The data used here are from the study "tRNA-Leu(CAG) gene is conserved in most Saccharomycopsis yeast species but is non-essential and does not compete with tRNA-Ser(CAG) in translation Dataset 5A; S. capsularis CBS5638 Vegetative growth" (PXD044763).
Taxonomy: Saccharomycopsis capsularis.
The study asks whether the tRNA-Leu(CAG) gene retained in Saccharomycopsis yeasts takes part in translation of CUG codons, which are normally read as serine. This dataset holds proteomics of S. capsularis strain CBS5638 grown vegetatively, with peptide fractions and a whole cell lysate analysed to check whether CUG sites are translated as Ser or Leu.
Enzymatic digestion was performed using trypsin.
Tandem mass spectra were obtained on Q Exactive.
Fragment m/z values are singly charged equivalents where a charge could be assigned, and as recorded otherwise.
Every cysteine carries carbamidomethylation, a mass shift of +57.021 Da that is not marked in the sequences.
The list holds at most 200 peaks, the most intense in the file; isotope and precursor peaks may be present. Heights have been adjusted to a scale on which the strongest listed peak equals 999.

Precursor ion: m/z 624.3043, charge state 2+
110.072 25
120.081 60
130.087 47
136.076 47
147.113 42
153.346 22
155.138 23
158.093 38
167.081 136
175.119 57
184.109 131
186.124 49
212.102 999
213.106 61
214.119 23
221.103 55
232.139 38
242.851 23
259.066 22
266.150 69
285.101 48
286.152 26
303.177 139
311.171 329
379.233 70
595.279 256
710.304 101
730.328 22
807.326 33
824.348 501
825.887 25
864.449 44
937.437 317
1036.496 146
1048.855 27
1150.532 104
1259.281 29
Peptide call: PNVINDYEAGR (0.99)
Calculated monoisotopic mass: 1246.5942 Da; Explained intensity: 81%; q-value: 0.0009
Peak annotations: 175.12 y1, 232.14 y2, 303.18 y3, 595.28 y5, 710.30 y6, 824.35 y7, 937.44 y8, 1036.50 y9, 1150.53 y10, 212.10 b2, 311.17 b3, 158.09 y1-NH3, 286.15 y3-NH3, 807.33 y7-NH3, 184.11 a2, 186.12 int(NV-CO), 214.12 int(NV), 136.08 immonium Y, 213.11 b2 M+1